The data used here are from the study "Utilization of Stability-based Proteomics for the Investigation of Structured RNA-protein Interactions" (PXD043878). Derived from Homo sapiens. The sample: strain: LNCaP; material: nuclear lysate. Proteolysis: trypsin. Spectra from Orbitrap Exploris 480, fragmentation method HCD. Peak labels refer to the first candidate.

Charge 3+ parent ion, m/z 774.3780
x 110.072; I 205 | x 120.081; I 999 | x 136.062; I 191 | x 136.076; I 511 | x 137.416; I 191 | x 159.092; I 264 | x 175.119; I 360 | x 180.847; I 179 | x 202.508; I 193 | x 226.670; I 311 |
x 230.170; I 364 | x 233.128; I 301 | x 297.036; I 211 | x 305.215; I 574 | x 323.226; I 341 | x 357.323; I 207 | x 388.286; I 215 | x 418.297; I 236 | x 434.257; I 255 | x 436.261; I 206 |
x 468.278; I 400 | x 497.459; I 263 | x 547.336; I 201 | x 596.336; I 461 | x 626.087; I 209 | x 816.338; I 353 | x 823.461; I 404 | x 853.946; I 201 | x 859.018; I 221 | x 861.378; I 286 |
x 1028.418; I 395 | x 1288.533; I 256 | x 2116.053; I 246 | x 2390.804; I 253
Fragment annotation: 175.119 [y1 +R], 816.338 [y6], 1028.418 [y8 +PD], 1288.533 [y10 +PY], 468.278 [b1 +[TMTpro]-Y], 596.336 [b2 +Q], 823.461 [b4 +LN], 136.076 [immonium Y], 305.215 [whole tag]
Rank 1: [TMTpro]-YQLNLPPYPDTEC[Methylthio]VYR
Posterior probability: 0.90
Chemical formula: C99[13C]7H158N22[15N]2O30S2; Intensity explained: 36%; Cleavages seen: 7 of 15; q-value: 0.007; Protein: NAD(P)H-hydrate epimerase (NAXE, Q8NCW5); Location: 271-286; Taxon: Homo sapiens; Measured neutral mass: 2320.112 Da; Residues whose order the peaks leave open: L3-N4, L5-P6, P7-Y8, P9-D10, T11-Y15